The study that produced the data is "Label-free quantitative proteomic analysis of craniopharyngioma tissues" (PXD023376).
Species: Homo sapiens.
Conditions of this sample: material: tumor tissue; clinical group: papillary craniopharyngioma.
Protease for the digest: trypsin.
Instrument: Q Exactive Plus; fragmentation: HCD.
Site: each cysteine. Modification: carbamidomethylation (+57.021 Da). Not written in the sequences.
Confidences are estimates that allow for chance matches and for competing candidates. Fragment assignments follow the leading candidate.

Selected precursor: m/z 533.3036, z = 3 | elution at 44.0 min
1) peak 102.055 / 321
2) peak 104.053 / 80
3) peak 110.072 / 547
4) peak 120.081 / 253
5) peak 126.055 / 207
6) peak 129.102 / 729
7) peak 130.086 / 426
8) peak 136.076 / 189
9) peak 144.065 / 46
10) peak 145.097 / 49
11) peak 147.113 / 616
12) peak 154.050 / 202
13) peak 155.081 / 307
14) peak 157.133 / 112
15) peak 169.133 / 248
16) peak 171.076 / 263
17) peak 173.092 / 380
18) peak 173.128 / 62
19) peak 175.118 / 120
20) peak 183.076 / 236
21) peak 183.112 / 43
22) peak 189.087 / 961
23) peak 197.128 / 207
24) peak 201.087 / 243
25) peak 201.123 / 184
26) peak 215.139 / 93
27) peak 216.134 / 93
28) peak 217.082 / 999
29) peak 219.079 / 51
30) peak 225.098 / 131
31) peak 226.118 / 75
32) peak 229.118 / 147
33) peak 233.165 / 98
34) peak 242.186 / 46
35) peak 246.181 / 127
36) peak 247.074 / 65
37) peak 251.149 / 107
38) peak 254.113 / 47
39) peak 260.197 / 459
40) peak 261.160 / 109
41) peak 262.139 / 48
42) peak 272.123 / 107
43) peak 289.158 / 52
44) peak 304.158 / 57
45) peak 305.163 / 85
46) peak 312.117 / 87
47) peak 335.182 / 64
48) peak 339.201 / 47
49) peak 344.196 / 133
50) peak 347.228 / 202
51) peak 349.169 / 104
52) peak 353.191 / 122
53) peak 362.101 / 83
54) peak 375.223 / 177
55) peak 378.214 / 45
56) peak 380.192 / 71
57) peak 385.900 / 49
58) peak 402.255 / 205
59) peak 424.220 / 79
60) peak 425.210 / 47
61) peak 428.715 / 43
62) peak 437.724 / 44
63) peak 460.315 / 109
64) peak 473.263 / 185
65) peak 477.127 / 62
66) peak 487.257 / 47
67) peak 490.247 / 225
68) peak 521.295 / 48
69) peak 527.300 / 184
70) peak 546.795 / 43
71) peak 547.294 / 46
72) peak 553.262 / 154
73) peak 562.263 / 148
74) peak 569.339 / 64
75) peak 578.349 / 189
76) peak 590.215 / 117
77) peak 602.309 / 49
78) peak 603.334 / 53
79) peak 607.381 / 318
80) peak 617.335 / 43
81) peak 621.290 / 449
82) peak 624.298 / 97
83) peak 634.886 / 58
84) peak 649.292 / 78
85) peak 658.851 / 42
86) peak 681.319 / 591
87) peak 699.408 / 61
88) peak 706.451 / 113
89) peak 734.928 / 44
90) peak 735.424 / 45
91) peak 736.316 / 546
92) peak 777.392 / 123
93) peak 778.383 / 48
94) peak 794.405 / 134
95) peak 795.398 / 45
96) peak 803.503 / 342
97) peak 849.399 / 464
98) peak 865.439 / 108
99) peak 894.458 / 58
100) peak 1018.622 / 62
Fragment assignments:
- y1, 147.113
- y2, 246.181
- y3, 347.228
- y4, 460.315
- y5, 607.381
- y6, 706.451
- y7, 803.503
- y7²⁺, 402.255
- y9, 1018.622
- y10²⁺, 578.349
- y11²⁺, 634.886
- y12²⁺, 699.408
- y13²⁺, 734.928
- b2, 201.087
- b7, 795.398
- y1-H2O, 129.102
- y1-NH3, 130.086
- y10-H2O²⁺, 569.339
- b2-H2O, 183.076
- b3-H2O, 312.117
- b5-H2O, 562.263
- b6-H2O, 649.292
- b7-H2O, 777.392
- b8-H2O²⁺, 437.724
- b9-H2O²⁺, 487.257
- b11-H2O²⁺, 617.335
- a1, 102.055
- a2, 173.092
- p-H2O³⁺, 527.300
- internal HSK-H2O, 335.182
- internal PVF, 344.196
- internal HSK, 353.191
- internal EIH, 380.192
- immonium H, 110.072
- immonium F, 120.081
- y13²⁺ M+1, 735.424
Putative peptide: EAEIHSKPVFITVK
Estimated probability: 0.99
Modifications: none | Formula: C74H120N18O21 | Monoisotopic mass: 1596.8875 Da | Explained intensity: 40% | Taxon: Homo sapiens | Precursor neutral mass: 1596.889 Da
Likely interfering peptide: EAALGAGFSDK, charge 2, m/z 533.26; its peaks: y2 262.139, b3 272.123, y3 349.169, y5 553.262, y6 624.298, y7 681.319, y8 794.405, y9 865.439